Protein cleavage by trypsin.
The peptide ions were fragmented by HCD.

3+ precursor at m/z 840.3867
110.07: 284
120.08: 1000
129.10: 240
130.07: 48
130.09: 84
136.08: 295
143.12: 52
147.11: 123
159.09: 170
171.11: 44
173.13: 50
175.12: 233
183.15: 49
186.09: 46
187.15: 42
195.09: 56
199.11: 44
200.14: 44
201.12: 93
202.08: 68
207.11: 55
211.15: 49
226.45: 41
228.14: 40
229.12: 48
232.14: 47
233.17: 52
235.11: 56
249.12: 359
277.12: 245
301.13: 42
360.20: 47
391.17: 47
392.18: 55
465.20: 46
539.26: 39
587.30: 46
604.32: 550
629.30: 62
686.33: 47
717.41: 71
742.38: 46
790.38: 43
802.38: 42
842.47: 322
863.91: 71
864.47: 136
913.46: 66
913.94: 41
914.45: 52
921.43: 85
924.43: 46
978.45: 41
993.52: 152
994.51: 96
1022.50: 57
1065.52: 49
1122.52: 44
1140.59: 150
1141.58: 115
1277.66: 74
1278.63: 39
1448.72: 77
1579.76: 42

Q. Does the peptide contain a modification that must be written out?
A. No, there is none to report.

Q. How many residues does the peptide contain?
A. It has 22 residues.

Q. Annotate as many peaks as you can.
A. 120.08 [Imm-F] | 604.32 [y6] | 249.12 [a2] | 110.07 [Imm-H] | 277.12 [b2] | 175.12 [y1] | 993.52 [y9] | 1140.59 [y10] | 201.12 [int(SI)] | 921.43 [y16^2+] | 1448.72 [y13] | 1277.66 [y11] | 717.41 [y7] | 863.91 [y15^2+] | 202.08 [int(NS)] | 173.13 [int(SI-CO)] | 183.15 [int(IP-CO)] | 211.15 [int(IP)] | 229.12 [int(ID)] | 360.20 [y4] | 391.17 [b3] | 232.14 [y2] | 587.30 [y6-NH3] | 790.38 [y14^2+] | 1579.76 [y14]

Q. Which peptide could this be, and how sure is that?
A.
#1 FENSSIDFMGNHFEFIPFGAGR [99%]

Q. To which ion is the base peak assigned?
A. The peak at m/z 120.08 is Imm-F: the immonium ion of phenylalanine.

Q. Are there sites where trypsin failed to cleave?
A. Zero missed sites.